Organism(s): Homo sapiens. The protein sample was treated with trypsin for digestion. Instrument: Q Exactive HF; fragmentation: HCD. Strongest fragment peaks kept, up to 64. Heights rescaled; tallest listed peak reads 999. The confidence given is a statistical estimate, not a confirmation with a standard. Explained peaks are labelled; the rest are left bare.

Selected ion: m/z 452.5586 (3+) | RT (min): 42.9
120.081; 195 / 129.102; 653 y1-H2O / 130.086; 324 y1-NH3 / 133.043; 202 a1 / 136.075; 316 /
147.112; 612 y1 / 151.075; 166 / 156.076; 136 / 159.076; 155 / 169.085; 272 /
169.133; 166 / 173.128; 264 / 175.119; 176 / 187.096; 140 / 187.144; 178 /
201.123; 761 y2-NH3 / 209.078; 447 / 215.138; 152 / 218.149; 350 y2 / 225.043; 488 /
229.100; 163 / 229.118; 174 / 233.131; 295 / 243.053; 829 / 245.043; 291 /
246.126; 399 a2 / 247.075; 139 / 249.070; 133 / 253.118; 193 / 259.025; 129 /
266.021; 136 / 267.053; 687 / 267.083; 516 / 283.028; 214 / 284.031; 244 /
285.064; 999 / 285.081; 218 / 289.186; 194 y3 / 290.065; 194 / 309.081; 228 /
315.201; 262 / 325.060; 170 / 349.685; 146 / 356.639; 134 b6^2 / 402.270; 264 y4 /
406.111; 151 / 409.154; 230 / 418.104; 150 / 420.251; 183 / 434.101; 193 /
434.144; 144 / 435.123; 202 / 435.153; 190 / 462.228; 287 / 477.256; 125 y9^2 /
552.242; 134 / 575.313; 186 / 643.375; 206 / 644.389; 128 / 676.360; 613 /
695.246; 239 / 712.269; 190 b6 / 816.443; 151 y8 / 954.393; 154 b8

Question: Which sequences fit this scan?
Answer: C[+57.0215]IEHGDLELAAK (confidence 99%)

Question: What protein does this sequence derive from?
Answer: MICOS complex subunit MIC60 (IMMT, Q16891), residues 697 to 708.

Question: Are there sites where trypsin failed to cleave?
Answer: None were missed.